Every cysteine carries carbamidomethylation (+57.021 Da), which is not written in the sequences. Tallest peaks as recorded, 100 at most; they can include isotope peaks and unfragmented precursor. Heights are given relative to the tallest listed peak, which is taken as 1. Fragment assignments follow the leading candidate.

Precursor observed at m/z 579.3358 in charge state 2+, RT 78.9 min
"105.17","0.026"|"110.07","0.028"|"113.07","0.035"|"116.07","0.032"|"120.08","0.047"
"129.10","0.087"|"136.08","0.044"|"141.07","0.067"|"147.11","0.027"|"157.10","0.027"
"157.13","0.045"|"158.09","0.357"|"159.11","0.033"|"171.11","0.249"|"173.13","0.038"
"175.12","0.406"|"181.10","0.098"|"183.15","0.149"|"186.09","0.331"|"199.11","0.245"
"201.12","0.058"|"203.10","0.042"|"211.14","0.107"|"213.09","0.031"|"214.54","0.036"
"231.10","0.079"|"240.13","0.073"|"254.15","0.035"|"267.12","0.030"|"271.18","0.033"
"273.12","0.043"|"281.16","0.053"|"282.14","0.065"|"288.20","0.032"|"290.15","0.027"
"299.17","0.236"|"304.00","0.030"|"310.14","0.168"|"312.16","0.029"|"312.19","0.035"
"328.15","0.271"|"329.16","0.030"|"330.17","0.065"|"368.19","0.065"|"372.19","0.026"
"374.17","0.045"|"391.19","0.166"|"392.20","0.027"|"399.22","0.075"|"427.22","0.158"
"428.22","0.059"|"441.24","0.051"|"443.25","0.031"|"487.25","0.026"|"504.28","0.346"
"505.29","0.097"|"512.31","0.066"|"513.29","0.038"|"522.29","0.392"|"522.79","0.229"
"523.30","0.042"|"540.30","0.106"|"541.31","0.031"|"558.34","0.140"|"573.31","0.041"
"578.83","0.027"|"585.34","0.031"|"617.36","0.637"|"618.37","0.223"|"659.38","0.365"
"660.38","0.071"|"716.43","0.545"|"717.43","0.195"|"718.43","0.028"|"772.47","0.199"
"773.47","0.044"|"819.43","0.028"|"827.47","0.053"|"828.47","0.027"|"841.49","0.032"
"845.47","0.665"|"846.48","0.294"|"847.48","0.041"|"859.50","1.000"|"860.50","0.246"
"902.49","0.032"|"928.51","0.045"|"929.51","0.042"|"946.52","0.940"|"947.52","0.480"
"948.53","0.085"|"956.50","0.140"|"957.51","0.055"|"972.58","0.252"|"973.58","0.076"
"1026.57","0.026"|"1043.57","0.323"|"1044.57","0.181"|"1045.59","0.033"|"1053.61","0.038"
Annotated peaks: y1 +R 175.12 | y2 +L 288.20 | y5 +GNV 558.34 | y6 +T 659.38 | y7 +I 772.47 | y8 +S 859.50 | y9 +I 972.58 | b2 +NA 186.09 | b3 +I 299.17 | y8-18 841.49 | b3-18 281.16 | b3-17 282.14 | b4-18 368.19 | a2 158.09 | a3 271.18 | internal TGN 273.12 | internal TGNV 372.19 | y6 iso1 660.38 | y7 iso1 773.47 | y8 iso1 860.50 | y9 iso1 973.58
Possible peptides:
1) NAISITGNVLR (prob. 99%)
Calculated mass: 1156.6564 Da
Matched intensity: 30%
Bond coverage: 7 of 10
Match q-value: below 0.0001
Another precursor seems to contribute: IPTEVLITDR, 2+, precursor 578.83. Ions: b2 211.14 | y2 290.15 | b3 312.19 | y3 391.19 | b4 441.24 | y4 504.28 | b5 540.30 | y5 617.36 | y6 716.43 | y7 845.47 | y8 946.52 | y9 1043.57

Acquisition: Organism(s): Helicobacter cinaedi CCUG 18818 = ATCC BAA-847. enzyme=trypsin. What were the spectra measured on? Q Exactive HF.